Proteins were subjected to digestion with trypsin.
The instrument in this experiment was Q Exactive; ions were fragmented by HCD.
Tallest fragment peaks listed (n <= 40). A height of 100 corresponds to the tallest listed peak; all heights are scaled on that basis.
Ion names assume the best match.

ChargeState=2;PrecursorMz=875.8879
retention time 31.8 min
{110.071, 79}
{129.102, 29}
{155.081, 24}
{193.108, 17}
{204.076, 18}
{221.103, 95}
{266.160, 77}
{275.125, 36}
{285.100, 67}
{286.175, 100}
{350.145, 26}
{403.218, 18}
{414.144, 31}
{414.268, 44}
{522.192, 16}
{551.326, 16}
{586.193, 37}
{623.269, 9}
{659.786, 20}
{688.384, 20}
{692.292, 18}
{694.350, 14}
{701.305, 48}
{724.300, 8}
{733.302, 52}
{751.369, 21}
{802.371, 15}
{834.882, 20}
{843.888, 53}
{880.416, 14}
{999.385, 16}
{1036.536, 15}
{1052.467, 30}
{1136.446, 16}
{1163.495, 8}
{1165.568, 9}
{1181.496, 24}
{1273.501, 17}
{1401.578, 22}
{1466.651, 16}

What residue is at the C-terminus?
It is leucine or isoleucine (L/I).

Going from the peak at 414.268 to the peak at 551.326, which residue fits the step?
The gap amounts to 137.058; the matching residue is histidine (H) at residue mass 137.059.

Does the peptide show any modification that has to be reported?
Yes. Modification list: oxidation on M1.

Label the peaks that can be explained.
286.18  y3
414.27  y4
551.33  y5
688.38  y6
1036.54  y10
1165.57  y11
1466.65  y14
802.37  y15^2
285.10  b2
414.14  b3
586.19  b5
733.30  b13^2
221.10  b2-CH4SO
350.15  b3-CH4SO
522.19  b5-CH4SO
999.39  b10-CH4SO
1136.45  b11-CH4SO
1273.50  b12-CH4SO
724.30  b13-H2O^2
843.89  p-CH4SO^2
155.08  internal-GP
266.16  internal-HK
275.13  internal-HH
403.22  internal-HHK
694.35  internal-PGHHHK
110.07  H immonium

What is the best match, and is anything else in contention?
M[Oxidation]HEGDEGPGHHHKPGL (99%)